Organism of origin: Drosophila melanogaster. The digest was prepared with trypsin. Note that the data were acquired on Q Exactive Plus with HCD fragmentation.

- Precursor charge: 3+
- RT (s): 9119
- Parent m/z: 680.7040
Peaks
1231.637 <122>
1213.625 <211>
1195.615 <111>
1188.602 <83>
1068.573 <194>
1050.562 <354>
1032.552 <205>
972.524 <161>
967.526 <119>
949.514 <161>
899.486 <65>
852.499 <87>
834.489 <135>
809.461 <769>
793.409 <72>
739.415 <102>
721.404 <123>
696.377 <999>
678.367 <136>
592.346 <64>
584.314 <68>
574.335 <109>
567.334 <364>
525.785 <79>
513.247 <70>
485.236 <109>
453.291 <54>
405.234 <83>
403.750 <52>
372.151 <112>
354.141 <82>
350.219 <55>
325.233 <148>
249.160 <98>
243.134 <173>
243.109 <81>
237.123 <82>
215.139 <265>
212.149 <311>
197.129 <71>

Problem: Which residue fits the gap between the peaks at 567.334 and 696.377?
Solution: The match is glutamate (E): gap 129.043, residue mass 129.043.

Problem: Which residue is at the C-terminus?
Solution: K, lysine.

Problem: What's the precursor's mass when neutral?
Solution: In daltons, 2039.090, from (m/z − 1.00728) × 3.

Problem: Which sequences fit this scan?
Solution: ELLVHFIDTYIENQIGK[Label:13C(6)15N(2)]
Estimated probability: 99%
Competing matches: none

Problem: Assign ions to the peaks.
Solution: 212.149 -> y2 +GK[Label:13C(6)15N(2)], 325.233 -> y3 +I, 453.291 -> y4 +Q, 567.334 -> y5 +N, 696.377 -> y6 +E, 809.461 -> y7 +I, 405.234 -> y7++, 972.524 -> y8 +Y, 1188.602 -> y10 +DT, 793.409 -> y13++ +HFI, 899.486 -> y15++ +LV, 243.134 -> b2 +EL, 592.346 -> b5 +LVH, 739.415 -> b6 +F, 852.499 -> b7 +I, 967.526 -> b8 +D, 1068.573 -> b9 +T, 1231.637 -> b10 +Y, 678.367 -> y6-H2O, 574.335 -> b5-H2O, 721.404 -> b6-H2O, 834.489 -> b7-H2O, 949.514 -> b8-H2O, 1050.562 -> b9-H2O, 525.785 -> b9-H2O++, 1213.625 -> b10-H2O, 215.139 -> a2, 243.109 -> int. NQ, 350.219 -> int. LVH, 354.141 -> int. ENQ-H2O, 372.151 -> int. ENQ, 485.236 -> int. IENQ, 513.247 -> int. HFID

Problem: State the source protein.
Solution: Translation initiation factor eIF2B subunit delta (eIF2Bdelta, Q9W1Q8), residues 402 to 418; the same sequence is also encoded elsewhere (other genes: 1).

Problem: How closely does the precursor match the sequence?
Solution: m/z (calc) = 680.7012; error = +4.1 ppm.